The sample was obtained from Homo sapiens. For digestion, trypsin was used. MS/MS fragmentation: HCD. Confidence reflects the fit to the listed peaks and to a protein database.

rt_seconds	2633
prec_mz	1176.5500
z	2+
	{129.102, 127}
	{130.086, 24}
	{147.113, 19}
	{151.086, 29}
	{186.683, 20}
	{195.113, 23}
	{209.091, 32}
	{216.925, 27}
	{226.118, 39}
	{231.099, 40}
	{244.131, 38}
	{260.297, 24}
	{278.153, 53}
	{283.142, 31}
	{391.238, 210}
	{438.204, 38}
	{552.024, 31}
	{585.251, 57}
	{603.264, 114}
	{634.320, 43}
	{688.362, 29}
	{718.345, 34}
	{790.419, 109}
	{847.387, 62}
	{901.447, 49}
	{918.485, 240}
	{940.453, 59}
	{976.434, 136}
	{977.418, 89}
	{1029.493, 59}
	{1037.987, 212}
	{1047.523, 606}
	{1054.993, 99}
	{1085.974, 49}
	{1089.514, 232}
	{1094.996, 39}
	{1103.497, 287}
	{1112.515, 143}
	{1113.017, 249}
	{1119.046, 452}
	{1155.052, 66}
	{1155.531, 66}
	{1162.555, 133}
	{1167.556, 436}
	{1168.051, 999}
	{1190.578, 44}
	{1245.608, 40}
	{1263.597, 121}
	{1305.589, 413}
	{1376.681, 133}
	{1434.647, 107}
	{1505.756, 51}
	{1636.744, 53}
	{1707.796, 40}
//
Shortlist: {"DKTEELMELTDEQRNELMK": "confident"}
Mods: none
Elemental formula: C96H162N26O38S2
Error: -5.5 ppm
Matched intensity: 84%
Bonds covered: 15 of 18
Source protein: Ubiquitin carboxyl-terminal hydrolase 47 (USP47, Q96K76)
Organism: Homo sapiens
Observed mass: 2351.085 Da
Stretches of unproven order: T3-E5, N15-E16
Fragment ions:
1168.05	prec-NH3++
1047.52	y_8
1119.05	y_18++
1167.56	prec-H2O++
1305.59	b_11
1103.50	b_18++
918.49	y_7
1089.51	b_9
1037.99	b_17++
391.24	y_3
976.43	b_8
1162.56	y_9
1376.68	y_11
129.10	y_1-H2O
1263.60	y_10
603.26	b_5
790.42	y_6
1434.65	b_12
1054.99	y_17++
847.39	b_7
585.25	b_5-H2O
1636.74	y_13
278.15	y_2
1505.76	y_12
901.45	y_7-NH3
1190.58	b_10
634.32	y_5
1245.61	y_10-H2O
231.10	internal TE
1095.00	b_18-NH3++
226.12	b_2-H2O
244.13	b_2
130.09	y_1-NH3
147.11	y_1